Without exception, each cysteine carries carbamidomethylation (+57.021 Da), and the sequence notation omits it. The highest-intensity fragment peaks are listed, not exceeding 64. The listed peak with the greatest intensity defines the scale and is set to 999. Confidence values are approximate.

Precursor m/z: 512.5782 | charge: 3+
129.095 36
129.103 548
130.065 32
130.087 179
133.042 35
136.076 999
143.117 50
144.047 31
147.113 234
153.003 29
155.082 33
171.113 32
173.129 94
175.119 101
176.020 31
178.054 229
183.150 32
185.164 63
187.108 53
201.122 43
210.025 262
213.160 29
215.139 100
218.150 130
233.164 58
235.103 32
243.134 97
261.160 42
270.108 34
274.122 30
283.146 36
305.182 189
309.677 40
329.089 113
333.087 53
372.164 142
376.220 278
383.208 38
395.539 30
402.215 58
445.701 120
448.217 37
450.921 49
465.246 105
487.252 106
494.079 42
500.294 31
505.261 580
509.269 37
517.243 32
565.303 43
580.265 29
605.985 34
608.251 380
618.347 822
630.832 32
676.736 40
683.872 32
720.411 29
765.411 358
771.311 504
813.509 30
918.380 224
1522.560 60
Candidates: {"KFGDCYFLEASAK": 0.99}
Modified residues: only the fixed ones | Formula: C70H102N16O21S | Monoisotopic mass: 1534.7126 Da | Cleavages seen: 9 of 12 | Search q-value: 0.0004 | Source protein: Ras-related protein rapA (rapA, P18613) | Observed mass: 1534.713 Da | Order not shown by the fragments: K1-D4
Peak identities: 129.103 is y1-H2O | 130.087 is y1-NH3 | 133.042 is immonium C(cam) | 136.076 is immonium Y | 147.113 is y1 | 201.122 is y2-NH3 | 215.139 is int(LE-CO) | 218.150 is y2 | 233.164 is int(FL-CO) | 243.134 is int(LE) | 261.160 is int(FL) | 305.182 is y3 | 309.677 is y6++ | 333.087 is int(GDC) | 376.220 is y4 | 383.208 is y7++ | 448.217 is b4 | 487.252 is y5-H2O | 505.261 is y5 | 608.251 is b5 | 618.347 is y6 | 765.411 is y7 | 771.311 is b6 | 918.380 is b7

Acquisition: Material from Dictyostelium discoideum was analysed. The sample: strain: AX3; genotype: wild type; treatment: immunoprecipitation with anti-O-Ser-fucose antibody; extract: anti-FOS immunoprecipitate. Proteolysis was carried out with trypsin. Instrument used: Q Exactive Plus. Fragmentation used: HCD.